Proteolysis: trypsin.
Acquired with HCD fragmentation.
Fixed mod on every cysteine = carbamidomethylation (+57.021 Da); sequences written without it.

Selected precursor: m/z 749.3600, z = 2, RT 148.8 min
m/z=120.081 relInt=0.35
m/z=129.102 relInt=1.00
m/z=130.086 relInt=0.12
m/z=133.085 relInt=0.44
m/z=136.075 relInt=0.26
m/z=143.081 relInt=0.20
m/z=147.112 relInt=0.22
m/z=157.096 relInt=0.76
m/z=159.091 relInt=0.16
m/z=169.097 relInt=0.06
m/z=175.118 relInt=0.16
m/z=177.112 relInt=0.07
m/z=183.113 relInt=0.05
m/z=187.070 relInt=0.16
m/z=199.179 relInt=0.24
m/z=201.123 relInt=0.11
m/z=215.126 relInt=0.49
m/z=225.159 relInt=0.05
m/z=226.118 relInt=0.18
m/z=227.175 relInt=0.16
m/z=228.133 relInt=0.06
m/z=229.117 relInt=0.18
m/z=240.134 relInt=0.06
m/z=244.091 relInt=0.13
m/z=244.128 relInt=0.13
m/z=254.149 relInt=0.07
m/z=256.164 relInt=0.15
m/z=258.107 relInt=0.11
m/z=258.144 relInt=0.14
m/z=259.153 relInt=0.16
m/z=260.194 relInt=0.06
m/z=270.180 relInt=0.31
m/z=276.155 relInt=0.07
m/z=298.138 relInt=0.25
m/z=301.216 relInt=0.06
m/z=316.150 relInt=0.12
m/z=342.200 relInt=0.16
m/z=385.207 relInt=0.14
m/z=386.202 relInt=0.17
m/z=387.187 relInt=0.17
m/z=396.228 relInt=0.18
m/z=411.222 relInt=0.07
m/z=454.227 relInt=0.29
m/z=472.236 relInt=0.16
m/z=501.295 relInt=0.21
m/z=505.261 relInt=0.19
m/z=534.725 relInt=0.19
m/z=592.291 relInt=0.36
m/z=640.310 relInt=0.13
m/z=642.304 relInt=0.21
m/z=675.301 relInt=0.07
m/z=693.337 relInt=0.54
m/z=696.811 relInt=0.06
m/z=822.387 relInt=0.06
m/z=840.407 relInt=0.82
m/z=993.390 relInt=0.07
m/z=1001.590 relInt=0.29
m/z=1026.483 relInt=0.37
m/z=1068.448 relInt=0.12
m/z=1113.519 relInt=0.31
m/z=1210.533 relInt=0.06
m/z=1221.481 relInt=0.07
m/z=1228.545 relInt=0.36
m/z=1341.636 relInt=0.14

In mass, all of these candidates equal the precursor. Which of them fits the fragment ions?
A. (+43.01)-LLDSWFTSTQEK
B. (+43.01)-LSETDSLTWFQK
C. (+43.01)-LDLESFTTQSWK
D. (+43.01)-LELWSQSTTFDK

Choice A, (+43.01)-LLDSWFTSTQEK. Matched b and y fragment ions: 14 for A, 4 for B, 5 for C and 3 for D.

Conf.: near certain, 99%
Matched peaks: 120.08: immonium F; 129.10: a1; 130.09: y1-NH3; 147.11: y1; 157.10: b1; 159.09: immonium W; 201.12: int. LD-CO; 229.12: int. LD; 258.11: int. QE; 258.14: y2-H2O; 270.18: b2; 276.16: y2; 298.14: int. LDS-H2O; 316.15: int. LDS; 385.21: b3; 386.20: y3-H2O; 387.19: y3-NH3; 454.23: b4-H2O; 472.24: b4; 505.26: y4; 592.29: y5; 640.31: b5-H2O; 693.34: y6; 840.41: y7; 1026.48: y8; 1113.52: y9; 1210.53: y10-H2O; 1228.55: y10; 1341.64: y11